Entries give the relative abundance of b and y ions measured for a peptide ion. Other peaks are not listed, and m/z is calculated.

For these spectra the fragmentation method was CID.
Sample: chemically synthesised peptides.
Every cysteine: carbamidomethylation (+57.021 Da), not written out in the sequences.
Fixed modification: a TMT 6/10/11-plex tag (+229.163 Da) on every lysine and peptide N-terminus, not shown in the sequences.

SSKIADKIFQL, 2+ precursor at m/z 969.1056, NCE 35
530.824 6% (b6++); 709.453 29% (b7++); 761.492 10% (b3); 765.995 37% (b8++); 767.492 2% (y9++); 811.008 8% (y10++); 839.529 53% (b9++); 874.576 10% (b4); 877.571 73% (y5); 903.558 100% (b10++)
945.613 12% (b5); 992.598 6% (y6); 1060.640 87% (b6); 1063.635 10% (y7); 1176.719 6% (y8); 1417.898 1% (b7); 1530.982 2% (b8); 1533.977 1% (y9); 1621.009 2% (y10)

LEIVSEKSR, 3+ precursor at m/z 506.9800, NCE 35
175.119 17% (y1); 262.151 4% (y2); 310.208 67% (y3++); 343.254 17% (b1); 374.729 4% (y4++); 418.245 10% (y5++); 467.780 12% (y6++); 472.297 71% (b2); 524.322 100% (y7++); 585.381 73% (b3)
588.843 56% (y8++); 619.409 6% (y3); 629.395 75% (b7++); 672.911 83% (b8++); 684.449 60% (b4); 748.451 2% (y4); 771.481 8% (b5); 835.484 8% (y5); 900.524 19% (b6); 934.552 4% (y6)

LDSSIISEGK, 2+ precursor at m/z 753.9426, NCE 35
343.254 22% (b1); 376.276 10% (y1); 433.297 80% (y2); 458.281 100% (b2); 545.313 17% (b3); 562.340 22% (y3); 632.345 34% (b4); 649.372 63% (y4); 745.429 52% (b5); 762.456 35% (y5)
858.513 41% (b6); 875.540 22% (y6); 945.545 17% (b7); 962.572 24% (y7); 1049.604 92% (y8); 1074.588 37% (b8); 1131.609 11% (b9); 1164.631 43% (y9)

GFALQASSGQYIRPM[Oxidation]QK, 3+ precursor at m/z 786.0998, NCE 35
505.297 50% (b3); 618.381 50% (b4); 746.440 100% (b5); 804.938 50% (b13++); 805.930 50% (y12++)

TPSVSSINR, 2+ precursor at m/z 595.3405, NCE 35
175.119 3% (y1); 331.218 32% (b1); 402.246 1% (y3); 489.278 3% (y4); 515.303 5% (b3); 576.310 6% (y5); 614.371 7% (b4); 675.378 4% (y6); 701.403 7% (b5); 762.410 4% (y7)
788.435 12% (b6); 859.463 100% (y8); 901.519 8% (b7); 1015.562 12% (b8)

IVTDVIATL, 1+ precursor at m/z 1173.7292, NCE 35
343.254 2% (b1); 442.323 8% (b2); 543.370 3% (b3); 658.397 68% (b4); 757.466 68% (b5); 870.550 100% (b6); 941.587 93% (b7); 1042.635 73% (b8)